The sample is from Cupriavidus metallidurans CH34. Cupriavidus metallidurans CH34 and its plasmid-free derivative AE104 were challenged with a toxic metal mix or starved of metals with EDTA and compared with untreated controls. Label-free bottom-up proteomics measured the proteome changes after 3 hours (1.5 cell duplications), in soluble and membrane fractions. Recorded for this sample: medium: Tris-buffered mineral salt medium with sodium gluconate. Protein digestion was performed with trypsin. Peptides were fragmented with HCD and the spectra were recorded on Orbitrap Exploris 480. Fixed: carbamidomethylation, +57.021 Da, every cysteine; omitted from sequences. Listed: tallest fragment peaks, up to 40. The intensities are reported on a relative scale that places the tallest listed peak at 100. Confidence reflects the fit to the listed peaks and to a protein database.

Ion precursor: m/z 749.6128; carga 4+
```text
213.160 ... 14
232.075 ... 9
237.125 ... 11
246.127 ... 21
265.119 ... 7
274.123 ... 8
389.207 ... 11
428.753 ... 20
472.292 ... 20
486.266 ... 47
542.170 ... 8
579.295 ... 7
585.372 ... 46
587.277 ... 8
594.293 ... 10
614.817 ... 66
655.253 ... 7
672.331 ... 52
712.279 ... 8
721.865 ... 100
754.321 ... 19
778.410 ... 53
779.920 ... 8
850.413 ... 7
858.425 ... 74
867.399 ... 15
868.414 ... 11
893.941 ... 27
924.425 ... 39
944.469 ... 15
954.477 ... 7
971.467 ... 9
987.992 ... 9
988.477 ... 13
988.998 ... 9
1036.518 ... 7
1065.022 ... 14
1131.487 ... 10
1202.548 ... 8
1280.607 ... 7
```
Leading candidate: LVDEHCLGPSTACIVDAADDRDIPSIR - very strong, 99%
Modified residues: only the fixed ones
Formula: C124H203N37O45S2
Mass error: +1.5 ppm
Cleavages seen: 18 of 26
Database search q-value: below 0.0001
Source protein: Cyanophycin synthetase (cphA2, Q1LQI6)
Position in protein: 157-183
Measured neutral mass: 2994.422 Da
Order taken from the database: L1-V2, D3-H5, A18-D19, R21-D22, P24-R27
Fragment matches: b2 (213.160); int(AC) (232.075); int(CL-CO) (246.127); int(CL) (274.123); y7 2+ (428.753); y4 (472.292); y8 2+ (486.266); int(DEHC) (542.170); y10 2+ (579.295); y5 (585.372); b5 (594.293); y11 2+ (614.817); y12 2+ (672.331); y13 2+ (721.865); b6 (754.321); y14 2+ (778.410); y15 2+ (858.425); b7 (867.399); y16 2+ (893.941); b8 (924.425); y17 2+ (944.469); y18 2+ (987.992); y19 2+ (1036.518); y20 2+ (1065.022); b12 (1280.607)